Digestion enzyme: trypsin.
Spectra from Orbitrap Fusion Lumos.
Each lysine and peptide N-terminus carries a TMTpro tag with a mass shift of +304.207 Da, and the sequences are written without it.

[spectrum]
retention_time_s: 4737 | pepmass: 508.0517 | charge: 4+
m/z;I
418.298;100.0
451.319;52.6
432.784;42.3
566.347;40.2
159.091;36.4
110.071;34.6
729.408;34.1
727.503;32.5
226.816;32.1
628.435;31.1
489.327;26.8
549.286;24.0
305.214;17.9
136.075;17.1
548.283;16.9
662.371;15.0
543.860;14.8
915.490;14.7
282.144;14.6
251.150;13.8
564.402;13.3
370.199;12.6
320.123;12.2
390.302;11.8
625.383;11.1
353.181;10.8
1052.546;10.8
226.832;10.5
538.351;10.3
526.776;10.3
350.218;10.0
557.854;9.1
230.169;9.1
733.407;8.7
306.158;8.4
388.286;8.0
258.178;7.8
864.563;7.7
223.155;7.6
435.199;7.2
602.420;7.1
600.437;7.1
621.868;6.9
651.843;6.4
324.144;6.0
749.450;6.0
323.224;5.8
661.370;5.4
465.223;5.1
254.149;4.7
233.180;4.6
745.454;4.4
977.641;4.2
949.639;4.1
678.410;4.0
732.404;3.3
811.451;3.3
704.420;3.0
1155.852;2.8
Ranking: {"LPLVHLHWYDK": "secure"}
PTMs: only the fixed ones
Error: -1.4 ppm
Explained intensity: 65%
Backbone bonds with an ion: 9 of 10
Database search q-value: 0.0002
Precursor neutral mass: 2028.178 Da
Order taken from the database: P2-L3
Interpreted peaks:
y1	451.319
y2	566.347
y3	729.408
y4	915.490
y5	1052.546
y5++	526.776
y7++	651.843
b1	418.298
b3	628.435
b4	727.503
b5	864.563
b5++	432.784
b6	977.641
b6++	489.327
b7++	557.854
a1	390.302
a3	600.437
int(HL-CO)	223.155
int(HL)	251.150
int(HW)	324.144
int(LVH)	350.218
immonium H	110.071
immonium Y	136.075
immonium W	159.091
cleaved tag	305.214